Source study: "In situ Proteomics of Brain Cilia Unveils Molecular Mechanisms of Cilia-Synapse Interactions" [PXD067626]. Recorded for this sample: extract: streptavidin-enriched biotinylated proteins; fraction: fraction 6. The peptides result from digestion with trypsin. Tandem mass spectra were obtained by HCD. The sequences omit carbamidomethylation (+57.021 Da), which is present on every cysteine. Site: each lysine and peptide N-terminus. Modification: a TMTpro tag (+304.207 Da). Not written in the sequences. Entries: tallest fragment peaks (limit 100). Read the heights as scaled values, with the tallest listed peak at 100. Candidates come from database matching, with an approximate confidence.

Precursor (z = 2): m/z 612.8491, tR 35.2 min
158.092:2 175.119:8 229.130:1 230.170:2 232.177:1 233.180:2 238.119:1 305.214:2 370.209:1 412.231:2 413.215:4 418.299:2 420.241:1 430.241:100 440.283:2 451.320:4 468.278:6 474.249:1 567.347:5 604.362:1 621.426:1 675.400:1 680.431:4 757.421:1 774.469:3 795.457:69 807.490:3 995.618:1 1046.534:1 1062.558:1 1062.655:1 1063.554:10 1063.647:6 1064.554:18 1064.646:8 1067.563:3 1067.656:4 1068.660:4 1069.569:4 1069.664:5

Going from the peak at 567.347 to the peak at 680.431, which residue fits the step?
The difference is 113.084, which corresponds to leucine or isoleucine (L/I), residue mass 113.084.

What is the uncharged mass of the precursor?
1223.684 Da. Working: subtract the proton mass 1.00728 from the m/z, then multiply by 2.

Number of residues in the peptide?
8 amino acid residues.

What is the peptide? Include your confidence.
{"YVLDPSAR": "99%"}

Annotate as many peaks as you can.
y1 (175.119), y4 (430.241), y7 (757.421), b1 (468.278), b2 (567.347), b3 (680.431), b4 (795.457), y1-NH3 (158.092), y2-NH3 (229.130), y4-H2O (412.231), y4-NH3 (413.215), y7-H2O²⁺ (370.209), a1 (440.283), intact tag (305.214)

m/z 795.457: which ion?
Identity of m/z 795.457: b4 - the first 4 residues (YVLD), charge 1+.

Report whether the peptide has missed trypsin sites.
No, none.

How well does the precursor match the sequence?
Expected m/z 612.8490; deviation +0.1 ppm.